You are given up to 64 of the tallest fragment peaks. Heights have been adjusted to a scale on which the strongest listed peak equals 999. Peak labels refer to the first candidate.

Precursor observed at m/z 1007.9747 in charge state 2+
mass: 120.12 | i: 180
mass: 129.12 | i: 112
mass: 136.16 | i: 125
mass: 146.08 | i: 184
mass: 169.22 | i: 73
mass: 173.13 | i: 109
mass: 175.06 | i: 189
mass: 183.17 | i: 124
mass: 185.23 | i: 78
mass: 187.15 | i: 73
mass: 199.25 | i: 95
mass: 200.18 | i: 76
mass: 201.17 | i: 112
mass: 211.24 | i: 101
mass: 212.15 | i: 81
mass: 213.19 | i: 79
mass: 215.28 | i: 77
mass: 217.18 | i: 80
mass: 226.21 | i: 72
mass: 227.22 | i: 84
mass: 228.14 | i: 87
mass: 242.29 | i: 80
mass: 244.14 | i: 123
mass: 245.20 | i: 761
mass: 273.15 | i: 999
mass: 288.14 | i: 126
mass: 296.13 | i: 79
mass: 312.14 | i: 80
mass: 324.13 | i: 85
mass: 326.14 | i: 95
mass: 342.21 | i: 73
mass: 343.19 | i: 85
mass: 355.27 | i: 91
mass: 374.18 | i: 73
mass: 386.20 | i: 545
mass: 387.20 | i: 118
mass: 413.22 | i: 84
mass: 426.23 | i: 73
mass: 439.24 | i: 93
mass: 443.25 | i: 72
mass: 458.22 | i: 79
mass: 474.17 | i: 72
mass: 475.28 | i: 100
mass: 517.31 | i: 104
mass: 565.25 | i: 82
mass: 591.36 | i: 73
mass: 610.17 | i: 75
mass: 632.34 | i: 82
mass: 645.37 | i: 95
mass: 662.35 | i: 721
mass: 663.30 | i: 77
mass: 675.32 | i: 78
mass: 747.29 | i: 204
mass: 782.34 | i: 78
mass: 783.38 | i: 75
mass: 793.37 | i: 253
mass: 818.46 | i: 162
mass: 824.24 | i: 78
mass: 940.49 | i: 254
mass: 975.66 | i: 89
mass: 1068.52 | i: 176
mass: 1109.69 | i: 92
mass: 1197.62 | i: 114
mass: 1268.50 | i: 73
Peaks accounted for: 175.06 -> y(1) +R; 288.14 -> y(2) +L; 565.25 -> y(4) +NY; 662.35 -> y(5) +P; 793.37 -> y(6) +M; 940.49 -> y(7) +F; 1068.52 -> y(8) +Q; 1197.62 -> y(9) +E; 1268.50 -> y(10) +A; 273.15 -> b(2) +[Delta:H(2)C(2)]-VF; 386.20 -> b(3) +I; 517.31 -> b(4) +M; 632.34 -> b(5) +D; 747.29 -> b(6) +D; 818.46 -> b(7) +A; 645.37 -> y(5)-NH3; 245.20 -> a(2); 120.12 -> immonium F; 136.16 -> immonium Y; 387.20 -> b(3) isotope; 663.30 -> y(5) isotope
Peptide: [Delta:H(2)C(2)]-VFIMDDAEQFMPNYLR (fairly high)
Modified residues: an acetaldehyde adduct on the N-terminus | Calculated monoisotopic mass: 2013.9329 Da | Precursor error: +1.0 ppm | Intensity explained: 59% | Measured neutral mass: 2013.935 Da | Order not fixed by the main ion series: V1-F2, N13-Y14

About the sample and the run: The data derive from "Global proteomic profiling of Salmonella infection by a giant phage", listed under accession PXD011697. Species of origin: Salmonella phage SPN3US. Recorded for this sample: material: cells; medium: M9CA medium with glucose. enzyme=trypsin. The spectra were recorded on Orbitrap Fusion Lumos. Low-resolution MS/MS; allow 0.5 m/z on fragment masses.